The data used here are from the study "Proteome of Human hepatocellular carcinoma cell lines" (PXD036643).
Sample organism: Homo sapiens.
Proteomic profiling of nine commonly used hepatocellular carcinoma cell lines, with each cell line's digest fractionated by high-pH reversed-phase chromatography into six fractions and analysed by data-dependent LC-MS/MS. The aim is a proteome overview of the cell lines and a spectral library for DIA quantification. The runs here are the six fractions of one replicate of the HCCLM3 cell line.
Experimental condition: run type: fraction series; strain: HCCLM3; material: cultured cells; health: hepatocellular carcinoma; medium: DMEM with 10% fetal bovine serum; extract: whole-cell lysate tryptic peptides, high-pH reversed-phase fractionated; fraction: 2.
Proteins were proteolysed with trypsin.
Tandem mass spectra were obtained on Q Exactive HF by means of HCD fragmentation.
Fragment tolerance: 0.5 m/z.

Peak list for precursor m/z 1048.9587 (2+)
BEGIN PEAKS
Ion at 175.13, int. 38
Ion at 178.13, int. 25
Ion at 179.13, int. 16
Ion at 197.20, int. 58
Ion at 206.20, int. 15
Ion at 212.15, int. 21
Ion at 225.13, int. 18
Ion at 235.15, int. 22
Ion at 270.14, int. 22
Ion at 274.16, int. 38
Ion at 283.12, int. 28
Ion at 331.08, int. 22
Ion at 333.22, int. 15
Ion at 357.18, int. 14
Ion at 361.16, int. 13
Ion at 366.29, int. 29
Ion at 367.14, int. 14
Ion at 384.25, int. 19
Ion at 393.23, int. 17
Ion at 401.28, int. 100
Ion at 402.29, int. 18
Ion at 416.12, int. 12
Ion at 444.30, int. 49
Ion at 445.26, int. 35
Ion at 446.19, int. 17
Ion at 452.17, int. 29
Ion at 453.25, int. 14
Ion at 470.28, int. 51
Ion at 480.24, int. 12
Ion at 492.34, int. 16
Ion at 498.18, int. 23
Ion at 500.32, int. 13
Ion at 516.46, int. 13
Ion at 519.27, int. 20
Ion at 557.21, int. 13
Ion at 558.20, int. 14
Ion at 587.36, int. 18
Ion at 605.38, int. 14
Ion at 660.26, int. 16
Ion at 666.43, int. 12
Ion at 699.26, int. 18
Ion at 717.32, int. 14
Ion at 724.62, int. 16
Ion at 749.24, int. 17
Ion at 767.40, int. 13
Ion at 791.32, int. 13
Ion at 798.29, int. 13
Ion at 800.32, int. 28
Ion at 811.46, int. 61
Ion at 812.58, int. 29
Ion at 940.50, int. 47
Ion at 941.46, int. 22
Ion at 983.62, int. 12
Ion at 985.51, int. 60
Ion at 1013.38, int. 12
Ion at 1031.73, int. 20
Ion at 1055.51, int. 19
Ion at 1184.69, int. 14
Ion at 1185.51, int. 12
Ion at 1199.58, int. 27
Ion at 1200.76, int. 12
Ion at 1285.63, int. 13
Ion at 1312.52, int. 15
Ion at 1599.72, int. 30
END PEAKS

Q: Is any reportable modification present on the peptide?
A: Yes, namely carbamidomethylation on C2 and carbamidomethylation on C7.

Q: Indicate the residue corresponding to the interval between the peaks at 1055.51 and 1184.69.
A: Subtraction gives 129.18, which matches the residue mass of glutamate (E) (129.04).

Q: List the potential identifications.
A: LC(cam)SHPGC(cam)TEDESHADLLR [secure]

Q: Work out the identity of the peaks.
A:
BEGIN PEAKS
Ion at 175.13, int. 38 y1
Ion at 178.13, int. 25 ?
Ion at 179.13, int. 16 ?
Ion at 197.20, int. 58 ?
Ion at 206.20, int. 15 ?
Ion at 212.15, int. 21 ?
Ion at 225.13, int. 18 ?
Ion at 235.15, int. 22 ?
Ion at 270.14, int. 22 y2-18
Ion at 274.16, int. 38 b2
Ion at 283.12, int. 28 ?
Ion at 331.08, int. 22 ?
Ion at 333.22, int. 15 a3
Ion at 357.18, int. 14 ?
Ion at 361.16, int. 13 b3
Ion at 366.29, int. 29 ?
Ion at 367.14, int. 14 ?
Ion at 384.25, int. 19 y3-17
Ion at 393.23, int. 17 ?
Ion at 401.28, int. 100 y3
Ion at 402.29, int. 18 y3 iso1
Ion at 416.12, int. 12 ?
Ion at 444.30, int. 49 ?
Ion at 445.26, int. 35 ?
Ion at 446.19, int. 17 ?
Ion at 452.17, int. 29 ?
Ion at 453.25, int. 14 ?
Ion at 470.28, int. 51 a4
Ion at 480.24, int. 12 b4-18
Ion at 492.34, int. 16 ?
Ion at 498.18, int. 23 b4
Ion at 500.32, int. 13 ?
Ion at 516.46, int. 13 y4
Ion at 519.27, int. 20 ?
Ion at 557.21, int. 13 ?
Ion at 558.20, int. 14 ?
Ion at 587.36, int. 18 y5
Ion at 605.38, int. 14 ?
Ion at 660.26, int. 16 ?
Ion at 666.43, int. 12 ?
Ion at 699.26, int. 18 ?
Ion at 717.32, int. 14 ?
Ion at 724.62, int. 16 ?
Ion at 749.24, int. 17 ?
Ion at 767.40, int. 13 ?
Ion at 791.32, int. 13 b14^2+ or y14-18^2+
Ion at 798.29, int. 13 ?
Ion at 800.32, int. 28 y14^2+
Ion at 811.46, int. 61 y7
Ion at 812.58, int. 29 y7 iso1
Ion at 940.50, int. 47 y8
Ion at 941.46, int. 22 y8 iso1
Ion at 983.62, int. 12 y17-18^2+
Ion at 985.51, int. 60 ?
Ion at 1013.38, int. 12 ?
Ion at 1031.73, int. 20 ?
Ion at 1055.51, int. 19 y9
Ion at 1184.69, int. 14 y10
Ion at 1185.51, int. 12 y10 iso1
Ion at 1199.58, int. 27 ?
Ion at 1200.76, int. 12 ?
Ion at 1285.63, int. 13 y11
Ion at 1312.52, int. 15 ?
Ion at 1599.72, int. 30 y14
END PEAKS